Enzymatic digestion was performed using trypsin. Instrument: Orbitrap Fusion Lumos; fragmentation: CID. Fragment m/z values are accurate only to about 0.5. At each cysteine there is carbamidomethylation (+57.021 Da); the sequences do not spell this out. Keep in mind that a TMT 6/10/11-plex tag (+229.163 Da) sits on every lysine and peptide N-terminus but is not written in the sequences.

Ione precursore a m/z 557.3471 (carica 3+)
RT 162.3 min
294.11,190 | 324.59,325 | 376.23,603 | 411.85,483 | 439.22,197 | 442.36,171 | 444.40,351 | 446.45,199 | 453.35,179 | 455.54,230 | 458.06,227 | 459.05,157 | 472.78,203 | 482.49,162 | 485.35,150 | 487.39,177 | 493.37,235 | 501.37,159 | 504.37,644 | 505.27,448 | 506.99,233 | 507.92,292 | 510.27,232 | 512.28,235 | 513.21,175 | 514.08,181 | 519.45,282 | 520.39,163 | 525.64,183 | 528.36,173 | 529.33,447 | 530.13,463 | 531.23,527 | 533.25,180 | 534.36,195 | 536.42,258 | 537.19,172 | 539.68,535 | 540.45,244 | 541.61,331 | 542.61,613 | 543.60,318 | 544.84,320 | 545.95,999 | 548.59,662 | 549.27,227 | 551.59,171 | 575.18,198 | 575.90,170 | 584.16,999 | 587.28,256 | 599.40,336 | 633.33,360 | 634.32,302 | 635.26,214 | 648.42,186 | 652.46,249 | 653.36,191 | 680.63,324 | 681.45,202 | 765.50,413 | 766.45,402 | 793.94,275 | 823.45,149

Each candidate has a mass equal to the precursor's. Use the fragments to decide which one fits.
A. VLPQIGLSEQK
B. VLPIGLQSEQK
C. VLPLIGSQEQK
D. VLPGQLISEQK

Final answer: C, VLPLIGSQEQK. Matching b and y ions: 5 for A, 7 for B, 9 for C and 5 for D.

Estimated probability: 99%
Assignments:
ion	m/z
y1	376.23
y2	504.37
y3	633.33
y6 2+	453.35
b2	442.36
b4	652.46
b5	765.50
b6 2+	411.85
b7 2+	455.54
b8 2+	519.45
b9 2+	584.16
y7 2+ or b8-H2O 2+	510.27
prec-H2O 3+	551.59